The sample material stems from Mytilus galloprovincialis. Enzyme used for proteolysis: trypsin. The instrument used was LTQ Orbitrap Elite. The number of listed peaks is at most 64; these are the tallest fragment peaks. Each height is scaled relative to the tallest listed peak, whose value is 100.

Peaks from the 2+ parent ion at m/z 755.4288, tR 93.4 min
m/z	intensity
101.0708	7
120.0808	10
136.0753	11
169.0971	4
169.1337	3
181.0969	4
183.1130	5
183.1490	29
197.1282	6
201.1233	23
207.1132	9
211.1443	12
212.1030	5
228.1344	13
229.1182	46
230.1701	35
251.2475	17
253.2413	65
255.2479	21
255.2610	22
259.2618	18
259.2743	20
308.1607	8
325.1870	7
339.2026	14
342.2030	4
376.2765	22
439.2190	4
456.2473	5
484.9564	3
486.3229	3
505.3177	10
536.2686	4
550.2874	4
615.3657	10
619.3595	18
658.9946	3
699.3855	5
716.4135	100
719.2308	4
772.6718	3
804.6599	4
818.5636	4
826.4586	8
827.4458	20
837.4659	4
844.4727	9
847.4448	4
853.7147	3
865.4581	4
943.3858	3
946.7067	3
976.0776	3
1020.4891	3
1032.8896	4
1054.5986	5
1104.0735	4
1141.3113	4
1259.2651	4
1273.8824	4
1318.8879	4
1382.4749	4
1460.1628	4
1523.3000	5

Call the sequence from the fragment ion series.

The neutral mass calculated from the precursor m/z 755.4288 and charge 2+ is 1508.843 Da.

Take water plus a proton (19.018) as the start and read the y series from the C-terminus:
y1 376.2765: +357.2587 = K(+229.16)
y2 505.3177: +129.0412 = E
y3 619.3595: +114.0418 = N
y4 716.4135: +97.0540 = P
y5 844.4727: +128.0592 = Q
y7 1054.5986: +210.1259 = a gap consistent with L/I + P
Step from the final y ion to the whole peptide (MH+): 455.25 = a gap of unknown composition

b series, reading in from the N-terminus, initial value a proton (1.007):
b2 229.1182: +228.1109 = a gap consistent with D + L/I, or E + V, or M + P
b3 342.2030: +113.0848 = L/I
b4 456.2473: +114.0443 = N

Result: [gap 228.1109]LN[gap 210.1259]QPNEK(tmt), incomplete where a mass is shown. Leu and Ile weigh the same, so both are written L.

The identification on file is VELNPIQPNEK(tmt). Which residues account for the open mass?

- VE: calculated 228.111, observed 228.1109
- PI: calculated 210.137, observed 210.1259
The whole peptide comes to 1508.840 Da, against 1508.843 measured.

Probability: 0.99
Ion assignments:
y1: 376.28
y2: 505.32
y3: 619.36
y4: 716.41
y5: 844.47
y7: 1054.60
b2: 229.12
b3: 342.20
b4: 456.25
y4-17: 699.39
y5-18: 826.46
y5-17: 827.45
b4-17: 439.22
b5-17: 536.27
a2: 201.12
internal LNP: 325.19
internal PIQ: 339.20
imm Q: 101.07
intact tag: 230.17